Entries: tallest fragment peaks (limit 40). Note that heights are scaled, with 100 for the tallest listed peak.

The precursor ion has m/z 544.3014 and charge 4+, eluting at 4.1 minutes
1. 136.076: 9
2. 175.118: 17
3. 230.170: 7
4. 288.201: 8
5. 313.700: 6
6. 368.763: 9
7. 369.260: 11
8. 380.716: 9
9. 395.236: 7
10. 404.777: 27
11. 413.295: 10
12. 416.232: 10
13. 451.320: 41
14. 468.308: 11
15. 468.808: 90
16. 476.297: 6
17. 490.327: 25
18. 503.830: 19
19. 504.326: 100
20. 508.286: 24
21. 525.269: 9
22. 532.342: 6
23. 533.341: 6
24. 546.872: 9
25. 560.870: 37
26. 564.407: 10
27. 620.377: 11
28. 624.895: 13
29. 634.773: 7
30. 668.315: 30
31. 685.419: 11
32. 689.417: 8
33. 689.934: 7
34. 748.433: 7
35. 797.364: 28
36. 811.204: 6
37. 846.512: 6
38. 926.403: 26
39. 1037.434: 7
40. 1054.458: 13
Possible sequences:
  (tmtpro)-K(tmtpro)AQALQEEC(cam)GYLR (0.99)
Chemical formula: C82[13C]14H158N22[15N]4O28S | Calculated monoisotopic mass: 2173.1811 Da | Precursor mass error: -2.1 ppm | Protein: Neurofilament heavy polypeptide (NEFH, P12036) | Neutral mass: 2173.176 Da
What each peak is: b4 2+ (504.326); b3 2+ (468.808); b5 2+ (560.870); y5 (668.315); y6 (797.364); b2 2+ (404.777); y7 (926.403); y4 (508.286); y1 (175.118); y8 (1054.458); b6 2+ (624.895); b1 2+ (369.260); imm. Y (136.076); b7 2+ (689.417); y2 (288.201); y8-NH3 (1037.434)

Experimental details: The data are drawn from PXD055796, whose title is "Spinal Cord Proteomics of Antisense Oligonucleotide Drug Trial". Species of origin: Homo sapiens. The sample: run type: fraction series; material: spinal cord tissue; extract: high-pH reversed-phase peptide fraction; fraction: 87. Peptides were generated by digestion with trypsin. The instrument in this experiment was Orbitrap Astral; ions were fragmented by HCD.